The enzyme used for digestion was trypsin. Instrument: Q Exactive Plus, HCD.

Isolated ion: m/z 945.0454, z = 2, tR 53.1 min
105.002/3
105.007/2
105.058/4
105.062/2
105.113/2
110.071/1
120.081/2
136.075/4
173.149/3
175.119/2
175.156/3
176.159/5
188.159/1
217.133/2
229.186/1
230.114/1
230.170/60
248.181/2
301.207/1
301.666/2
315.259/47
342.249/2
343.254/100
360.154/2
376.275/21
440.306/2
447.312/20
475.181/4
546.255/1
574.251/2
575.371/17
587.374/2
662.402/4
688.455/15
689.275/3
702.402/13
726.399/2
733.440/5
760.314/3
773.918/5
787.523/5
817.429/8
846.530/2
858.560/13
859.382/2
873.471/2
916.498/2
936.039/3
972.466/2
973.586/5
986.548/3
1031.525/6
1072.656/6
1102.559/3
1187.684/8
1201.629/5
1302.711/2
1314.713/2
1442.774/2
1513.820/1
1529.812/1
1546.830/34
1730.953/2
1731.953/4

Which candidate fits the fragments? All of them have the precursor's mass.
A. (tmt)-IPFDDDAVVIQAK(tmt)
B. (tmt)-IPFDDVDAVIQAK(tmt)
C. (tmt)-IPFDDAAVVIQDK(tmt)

Answer: B
Counting the matched b and y ions gives 20 for A, 24 for B and 12 for C.

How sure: 99%
Annotation: 120.081 imm. F, 230.170 intact tag, 315.259 a1, 343.254 b1, 360.154 int(PFD), 376.275 y1, 440.306 b2, 447.312 y2, 475.181 int(PFDD), 574.251 int(PFDDV), 575.371 y3, 587.374 b3, 688.455 y4, 689.275 int(PFDDVD), 702.402 b4, 773.918 y12 2+, 787.523 y5, 817.429 b5, 858.560 y6, 916.498 b6, 936.039 precursor-H2O 2+, 973.586 y7, 1031.525 b7, 1072.656 y8, 1102.559 b8, 1187.684 y9, 1201.629 b9, 1302.711 y10, 1314.713 b10, 1442.774 b11, 1513.820 b12, 1529.812 y12-NH3, 1546.830 y12